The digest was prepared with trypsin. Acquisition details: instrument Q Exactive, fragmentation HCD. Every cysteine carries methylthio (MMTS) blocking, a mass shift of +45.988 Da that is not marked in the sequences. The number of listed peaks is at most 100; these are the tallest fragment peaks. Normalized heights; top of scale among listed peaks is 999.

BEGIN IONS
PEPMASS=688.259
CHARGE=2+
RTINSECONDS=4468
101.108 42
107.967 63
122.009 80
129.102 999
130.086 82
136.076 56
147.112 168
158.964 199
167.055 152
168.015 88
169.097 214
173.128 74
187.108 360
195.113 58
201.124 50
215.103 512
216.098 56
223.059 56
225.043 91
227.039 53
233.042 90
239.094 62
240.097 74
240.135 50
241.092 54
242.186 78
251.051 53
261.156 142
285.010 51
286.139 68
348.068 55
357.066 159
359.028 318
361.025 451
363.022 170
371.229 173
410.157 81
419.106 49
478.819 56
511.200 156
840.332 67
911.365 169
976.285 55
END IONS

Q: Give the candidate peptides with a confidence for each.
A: VDCTANTNTCNK, probability 99%

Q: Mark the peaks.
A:
m/z 101.108: Imm-K
m/z 129.102: y1-H2O+
m/z 130.086: y1-NH3+
m/z 147.112: y1+
m/z 187.108: a2+
m/z 215.103: b2+
m/z 261.156: y2+
m/z 410.157: y3+
m/z 511.200: y4+
m/z 840.332: y7+
m/z 911.365: y8+

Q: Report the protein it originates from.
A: Protein disulfide-isomerase A3 (PDIA3, P30101), residues 83 to 94.

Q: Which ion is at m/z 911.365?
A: m/z 911.365 is identified as y8+, representing the last 8 residues (ANTNTCNK), charge 1+.

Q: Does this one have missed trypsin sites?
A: No, none.